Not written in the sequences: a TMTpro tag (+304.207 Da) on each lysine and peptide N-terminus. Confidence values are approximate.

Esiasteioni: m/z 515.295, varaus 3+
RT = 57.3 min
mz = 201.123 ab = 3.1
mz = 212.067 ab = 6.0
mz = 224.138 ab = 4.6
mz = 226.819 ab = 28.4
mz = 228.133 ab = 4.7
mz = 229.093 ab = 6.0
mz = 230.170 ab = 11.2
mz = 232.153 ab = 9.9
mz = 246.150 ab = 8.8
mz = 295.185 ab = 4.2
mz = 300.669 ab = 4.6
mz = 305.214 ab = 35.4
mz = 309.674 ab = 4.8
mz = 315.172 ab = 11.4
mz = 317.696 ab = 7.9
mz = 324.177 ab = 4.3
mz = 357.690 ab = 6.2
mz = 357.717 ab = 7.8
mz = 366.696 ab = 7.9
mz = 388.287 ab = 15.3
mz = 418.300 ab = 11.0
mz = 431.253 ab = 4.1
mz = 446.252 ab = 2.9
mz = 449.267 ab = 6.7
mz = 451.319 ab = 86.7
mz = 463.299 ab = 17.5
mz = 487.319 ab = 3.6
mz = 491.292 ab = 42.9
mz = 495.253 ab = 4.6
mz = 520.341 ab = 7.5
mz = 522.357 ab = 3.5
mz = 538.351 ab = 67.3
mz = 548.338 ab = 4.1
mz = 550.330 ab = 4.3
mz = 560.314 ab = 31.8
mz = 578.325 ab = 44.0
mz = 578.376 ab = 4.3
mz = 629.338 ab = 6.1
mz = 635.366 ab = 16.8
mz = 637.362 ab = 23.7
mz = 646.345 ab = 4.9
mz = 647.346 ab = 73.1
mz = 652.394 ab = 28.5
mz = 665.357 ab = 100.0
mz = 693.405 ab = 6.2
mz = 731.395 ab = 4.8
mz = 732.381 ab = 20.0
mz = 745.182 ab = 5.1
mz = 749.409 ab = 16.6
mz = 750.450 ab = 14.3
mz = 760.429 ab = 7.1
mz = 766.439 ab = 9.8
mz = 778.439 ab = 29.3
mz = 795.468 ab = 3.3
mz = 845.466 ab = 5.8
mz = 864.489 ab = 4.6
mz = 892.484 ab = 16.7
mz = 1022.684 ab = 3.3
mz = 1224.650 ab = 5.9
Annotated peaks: 665.357 [b3], 451.319 [y1], 647.346 [b3-H2O], 538.351 [y2], 578.325 [b2], 491.292 [b1], 305.214 [cleaved tag], 560.314 [b2-H2O], 778.439 [b4], 652.394 [y3], 637.362 [a3], 463.299 [a1], 635.366 [y3-NH3], 892.484 [b5], 749.409 [y4-NH3], 750.450 [a4], 766.439 [y4], 317.696 [y3-H2O++], 520.341 [y2-H2O], 760.429 [b4-H2O], 229.093 [int. NN], 228.133 [int. LN], 864.489 [a5], 550.330 [a2], 201.123 [int. SL]
Interpretation: WSSLNNSK (firm, 99%)
Modifications: only the fixed ones
Molecular formula: C56[13C]14H112N14[15N]4O20
Monoisotopic mass: 1542.8651 Da
Matched intensity: 74%
Bonds covered: 7 of 7
Observed mass: 1542.863 Da

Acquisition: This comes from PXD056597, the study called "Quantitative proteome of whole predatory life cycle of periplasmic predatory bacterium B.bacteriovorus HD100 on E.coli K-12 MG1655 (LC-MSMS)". Taxon: Bdellovibrio bacteriovorus HD100. The sample: strain: HD100 and K-12 MG1655; material: cell pellet; genotype: wild type; medium: Ca/HEPES buffer. Digest: trypsin. The instrument was Orbitrap Fusion Lumos.